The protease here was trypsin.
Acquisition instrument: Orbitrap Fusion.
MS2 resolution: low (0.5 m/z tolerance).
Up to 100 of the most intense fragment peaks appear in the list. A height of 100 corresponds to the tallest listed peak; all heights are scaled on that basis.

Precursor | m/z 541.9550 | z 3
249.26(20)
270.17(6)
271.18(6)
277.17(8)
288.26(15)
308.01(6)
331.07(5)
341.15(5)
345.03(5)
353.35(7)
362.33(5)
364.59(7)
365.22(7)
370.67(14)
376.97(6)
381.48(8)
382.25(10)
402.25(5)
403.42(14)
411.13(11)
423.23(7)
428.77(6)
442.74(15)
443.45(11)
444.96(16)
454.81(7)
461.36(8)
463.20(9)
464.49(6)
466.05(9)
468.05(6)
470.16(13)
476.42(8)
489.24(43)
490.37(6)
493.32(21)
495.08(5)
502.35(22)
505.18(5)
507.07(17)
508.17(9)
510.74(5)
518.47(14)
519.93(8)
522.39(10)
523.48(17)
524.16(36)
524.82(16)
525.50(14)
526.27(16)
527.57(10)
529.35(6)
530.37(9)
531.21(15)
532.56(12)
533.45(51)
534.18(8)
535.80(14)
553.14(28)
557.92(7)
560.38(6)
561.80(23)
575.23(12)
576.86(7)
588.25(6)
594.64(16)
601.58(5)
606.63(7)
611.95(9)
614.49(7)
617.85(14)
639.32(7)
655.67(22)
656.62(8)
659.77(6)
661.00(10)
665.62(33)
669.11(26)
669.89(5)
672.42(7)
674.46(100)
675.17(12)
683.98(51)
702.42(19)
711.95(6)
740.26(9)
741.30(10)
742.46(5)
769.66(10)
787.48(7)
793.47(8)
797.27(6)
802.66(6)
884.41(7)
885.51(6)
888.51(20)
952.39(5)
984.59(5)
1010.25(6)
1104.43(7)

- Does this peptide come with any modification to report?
  No, none.

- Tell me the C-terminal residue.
  It is arginine (R).

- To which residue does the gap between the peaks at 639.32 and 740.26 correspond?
  The residue mass of threonine (T) is 101.05, which matches the gap of 100.94.

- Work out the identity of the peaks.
  a2 = 249.26, y2-NH3 = 271.18, b2 = 277.17, y2 = 288.26, b6++ = 370.67, y3 = 403.42, y8++ = 442.74, y9++ or b4-H2O = 493.32, y4 = 502.35, b10++ = 561.80, b5 = 639.32, y12-H2O++ = 665.62, b12++ = 669.11, y6 = 672.42, y12++ = 674.46, b6 = 740.26, y7 = 787.48, y8 = 884.41, b8 = 952.39

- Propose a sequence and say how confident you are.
  YLPHQTPDGLVDLR
Match probability: 0.99